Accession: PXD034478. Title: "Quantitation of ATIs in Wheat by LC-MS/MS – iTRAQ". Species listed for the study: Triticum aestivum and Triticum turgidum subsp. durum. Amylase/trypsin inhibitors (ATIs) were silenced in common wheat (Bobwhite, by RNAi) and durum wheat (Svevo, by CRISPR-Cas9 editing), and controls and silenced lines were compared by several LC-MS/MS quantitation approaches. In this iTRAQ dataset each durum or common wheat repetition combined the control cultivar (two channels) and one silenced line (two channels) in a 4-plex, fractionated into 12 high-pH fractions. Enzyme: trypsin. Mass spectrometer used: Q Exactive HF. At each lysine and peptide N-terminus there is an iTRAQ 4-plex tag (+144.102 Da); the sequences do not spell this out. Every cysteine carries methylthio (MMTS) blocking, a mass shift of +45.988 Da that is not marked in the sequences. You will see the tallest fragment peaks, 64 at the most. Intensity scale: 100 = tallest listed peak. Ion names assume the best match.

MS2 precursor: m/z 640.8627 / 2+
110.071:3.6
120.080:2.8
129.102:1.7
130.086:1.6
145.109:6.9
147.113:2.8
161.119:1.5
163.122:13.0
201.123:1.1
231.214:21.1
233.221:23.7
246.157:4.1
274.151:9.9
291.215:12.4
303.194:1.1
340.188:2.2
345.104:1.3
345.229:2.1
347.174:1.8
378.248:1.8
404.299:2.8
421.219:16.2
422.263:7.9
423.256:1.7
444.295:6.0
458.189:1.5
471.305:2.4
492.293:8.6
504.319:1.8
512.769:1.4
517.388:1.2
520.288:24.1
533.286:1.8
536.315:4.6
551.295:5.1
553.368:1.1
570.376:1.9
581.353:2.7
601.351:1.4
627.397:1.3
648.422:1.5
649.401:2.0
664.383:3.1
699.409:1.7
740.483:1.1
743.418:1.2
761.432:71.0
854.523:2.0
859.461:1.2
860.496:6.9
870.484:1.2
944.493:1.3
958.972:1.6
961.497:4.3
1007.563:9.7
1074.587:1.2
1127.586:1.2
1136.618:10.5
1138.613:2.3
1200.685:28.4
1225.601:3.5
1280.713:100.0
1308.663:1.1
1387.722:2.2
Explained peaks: y_1 +K at 291.215; y_2 +M at 422.263; y_3 +E at 551.295; y_4 +L at 664.383; y_5 +P at 761.432; y_6 +V at 860.496; y_7 +F at 1007.563; b_1 +E at 274.151; b_2 +F at 421.219; b_3 +V at 520.288; b_6 +PLE at 859.461; y_3-H2O at 533.286; y_5-H2O at 743.418; a_1 at 246.157; a_3 at 492.293; precursor at 1280.713; int(PLE) at 340.188; imm F at 120.080; intact tag at 145.109
Call: EFVPLEMK (99%)
Modified residues: only the fixed ones
Matched intensity: 63%
Neutral mass: 1279.711 Da
Order not shown by the fragments: none